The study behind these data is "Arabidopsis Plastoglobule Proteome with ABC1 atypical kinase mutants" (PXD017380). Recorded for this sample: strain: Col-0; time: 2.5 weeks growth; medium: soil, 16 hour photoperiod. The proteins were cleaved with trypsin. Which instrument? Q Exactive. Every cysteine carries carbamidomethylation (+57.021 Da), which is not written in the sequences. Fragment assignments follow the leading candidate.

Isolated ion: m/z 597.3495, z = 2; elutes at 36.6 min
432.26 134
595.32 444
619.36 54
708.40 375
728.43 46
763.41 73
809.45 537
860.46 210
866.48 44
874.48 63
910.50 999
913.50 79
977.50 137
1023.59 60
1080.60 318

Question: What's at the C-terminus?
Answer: Arginine, R.

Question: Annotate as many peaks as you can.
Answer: {"432.26": "y4", "595.32": "y5", "708.40": "y6", "809.45": "y7", "910.50": "y8", "1023.59": "y9", "1080.60": "y10"}

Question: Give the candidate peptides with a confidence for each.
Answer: LGITTLYVSAR
Probability: 0.99

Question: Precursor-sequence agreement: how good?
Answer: We calculate m/z 597.3481, so the error is +2.4 ppm.

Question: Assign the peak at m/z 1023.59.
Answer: m/z 1023.59 represents y9, namely the last 9 residues (ITTLYVSAR), charge 1+.

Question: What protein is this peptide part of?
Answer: Nuclear pore complex protein GP210 (GB210, F4KHD8), residues 1115 to 1125 (shared; other genes: 3).